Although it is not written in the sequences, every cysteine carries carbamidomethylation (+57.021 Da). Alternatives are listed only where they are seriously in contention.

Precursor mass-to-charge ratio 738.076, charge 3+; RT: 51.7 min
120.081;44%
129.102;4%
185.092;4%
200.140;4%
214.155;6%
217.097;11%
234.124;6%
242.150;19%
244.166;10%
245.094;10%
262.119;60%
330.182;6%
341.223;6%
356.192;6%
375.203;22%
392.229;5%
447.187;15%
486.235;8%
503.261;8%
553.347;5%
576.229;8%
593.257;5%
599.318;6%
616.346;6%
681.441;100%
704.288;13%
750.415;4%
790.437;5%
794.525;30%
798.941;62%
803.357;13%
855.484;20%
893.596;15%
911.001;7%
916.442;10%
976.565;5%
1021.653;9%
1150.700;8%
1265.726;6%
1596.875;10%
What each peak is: 120.081 -> Imm-F | 129.102 -> y1-H2O+ | 185.092 -> int PS | 214.155 -> int LQ-CO | 234.124 -> a2+ | 242.150 -> int LQ | 244.166 -> y2+ | 245.094 -> b2-NH3+ | 262.119 -> b2+ | 341.223 -> y6++ | 356.192 -> int NLQ | 375.203 -> b3+ | 447.187 -> int PSFD | 486.235 -> b4-NH3+ | 503.261 -> b4+ | 576.229 -> int PSFDE | 599.318 -> b5-NH3+ | 616.346 -> b5+ | 681.441 -> y6+ | 704.288 -> int PSFDEQ | 750.415 -> y13++ | 794.525 -> y7+ | 798.941 -> y14++ | 855.484 -> y15++ | 893.596 -> y8+ | 911.001 -> y16-NH3++ | 1021.653 -> y9+ | 1150.700 -> y10+ | 1265.726 -> y11+ | 1596.875 -> y14+
Rank 1: FNLQLPSFDEQVIPARLPK, 99%
Modified residues: none
Chemical formula: C103H162N26O28
Monoisotopic mass: 2211.2052 Da
Cleavages seen: 12 of 18
Residues the ladder does not order: F1-N2, S7-F8, P14-L17, P18-K19

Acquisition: Recorded for this sample: run type: standard. Fragmentation was done with HCD. Sample: chemically synthesised peptides.